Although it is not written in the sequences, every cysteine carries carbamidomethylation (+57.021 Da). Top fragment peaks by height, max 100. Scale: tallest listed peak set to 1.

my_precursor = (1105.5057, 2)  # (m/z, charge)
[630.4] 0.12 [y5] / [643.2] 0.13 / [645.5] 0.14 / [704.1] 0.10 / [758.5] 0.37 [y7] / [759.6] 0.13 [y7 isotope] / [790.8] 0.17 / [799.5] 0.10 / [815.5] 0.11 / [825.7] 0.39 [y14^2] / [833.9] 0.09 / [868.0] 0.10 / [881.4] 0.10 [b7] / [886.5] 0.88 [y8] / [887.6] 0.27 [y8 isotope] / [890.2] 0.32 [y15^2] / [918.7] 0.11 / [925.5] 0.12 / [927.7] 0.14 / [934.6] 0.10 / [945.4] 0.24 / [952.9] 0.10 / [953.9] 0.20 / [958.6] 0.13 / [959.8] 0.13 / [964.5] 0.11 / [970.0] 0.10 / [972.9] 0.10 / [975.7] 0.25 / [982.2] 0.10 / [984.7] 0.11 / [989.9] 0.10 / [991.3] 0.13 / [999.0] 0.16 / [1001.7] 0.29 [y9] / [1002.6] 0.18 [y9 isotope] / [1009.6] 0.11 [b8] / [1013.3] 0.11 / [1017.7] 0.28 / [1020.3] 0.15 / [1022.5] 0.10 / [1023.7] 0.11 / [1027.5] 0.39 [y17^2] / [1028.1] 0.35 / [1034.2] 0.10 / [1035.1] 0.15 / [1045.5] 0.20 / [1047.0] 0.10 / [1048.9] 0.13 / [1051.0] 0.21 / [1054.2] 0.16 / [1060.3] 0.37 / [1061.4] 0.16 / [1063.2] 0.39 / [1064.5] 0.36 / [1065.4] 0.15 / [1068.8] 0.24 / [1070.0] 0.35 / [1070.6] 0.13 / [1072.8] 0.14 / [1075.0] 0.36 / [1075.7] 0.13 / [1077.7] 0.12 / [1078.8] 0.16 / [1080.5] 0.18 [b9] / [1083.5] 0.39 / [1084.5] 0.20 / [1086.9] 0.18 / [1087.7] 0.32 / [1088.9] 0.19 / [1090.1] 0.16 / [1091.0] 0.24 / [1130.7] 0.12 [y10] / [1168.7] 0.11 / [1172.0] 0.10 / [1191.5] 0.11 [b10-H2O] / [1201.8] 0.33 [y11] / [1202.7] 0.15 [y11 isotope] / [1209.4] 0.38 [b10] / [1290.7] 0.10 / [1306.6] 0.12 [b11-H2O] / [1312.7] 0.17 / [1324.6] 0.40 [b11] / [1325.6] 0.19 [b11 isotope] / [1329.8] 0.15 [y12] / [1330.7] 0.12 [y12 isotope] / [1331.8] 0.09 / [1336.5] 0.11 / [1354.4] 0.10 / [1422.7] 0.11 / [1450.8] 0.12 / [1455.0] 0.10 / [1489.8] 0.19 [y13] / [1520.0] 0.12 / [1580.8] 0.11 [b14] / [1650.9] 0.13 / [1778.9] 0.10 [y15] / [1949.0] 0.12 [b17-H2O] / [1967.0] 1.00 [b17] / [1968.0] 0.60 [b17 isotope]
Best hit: GVFQECCQAEDKGACLLPK - firm
PTMs: only the fixed ones
Chemical formula: C92H148N26O31S3
Precursor error: +0.1 ppm
Backbone bonds with an ion: 12 of 18
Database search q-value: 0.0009
Protein match: Albumin (ALB, P02769)
Protein positions: 186-204
Organism: Bos taurus
Measured neutral mass: 2208.997 Da

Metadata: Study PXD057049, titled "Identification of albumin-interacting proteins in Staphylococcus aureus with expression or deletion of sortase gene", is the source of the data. Source species: Staphylococcus aureus. Sample details: genotype: srtA deletion; treatment: albumin bait; extract: albumin pull-down. The protease used was trypsin. Precursors were fragmented using CID; instrument: LTQ Orbitrap Elite. Fragment masses are of low resolution, good to about 0.5 m/z.